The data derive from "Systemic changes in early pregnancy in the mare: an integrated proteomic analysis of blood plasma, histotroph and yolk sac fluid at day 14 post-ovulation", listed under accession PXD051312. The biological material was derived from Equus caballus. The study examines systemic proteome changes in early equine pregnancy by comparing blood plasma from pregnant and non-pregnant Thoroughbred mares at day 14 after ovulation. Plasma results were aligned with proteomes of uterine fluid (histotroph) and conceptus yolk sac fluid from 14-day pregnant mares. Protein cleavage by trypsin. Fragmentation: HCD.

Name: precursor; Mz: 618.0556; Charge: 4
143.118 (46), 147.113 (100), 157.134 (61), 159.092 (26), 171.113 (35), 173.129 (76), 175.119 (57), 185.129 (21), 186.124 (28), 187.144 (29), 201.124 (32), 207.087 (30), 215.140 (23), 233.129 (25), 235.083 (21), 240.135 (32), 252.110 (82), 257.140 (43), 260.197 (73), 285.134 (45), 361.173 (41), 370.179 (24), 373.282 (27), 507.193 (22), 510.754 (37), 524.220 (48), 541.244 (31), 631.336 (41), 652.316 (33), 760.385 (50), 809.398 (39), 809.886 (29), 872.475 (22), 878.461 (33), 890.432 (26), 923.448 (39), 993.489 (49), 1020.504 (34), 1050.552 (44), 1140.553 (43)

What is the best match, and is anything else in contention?
- HNGTGGKSIYGEKFDDENFILK (very strong)

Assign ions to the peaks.
147.113 is y1, 252.110 is b2, 173.129 is int SI-CO, 260.197 is y2, 993.489 is y8, 524.220 is b6, 1140.553 is y9, 361.173 is b8-H2O^2+, 809.398 is y13^2+, 878.461 is y7, 652.316 is b7, 201.124 is int SI, 187.144 is y3^2+, 186.124 is int GK, 373.282 is y3, 370.179 is b8^2+, 507.193 is b6-NH3, 235.083 is b2-NH3

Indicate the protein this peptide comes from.
Peptidyl-prolyl cis-trans isomerase (PPIA, F6X6A6), residues 70 to 91.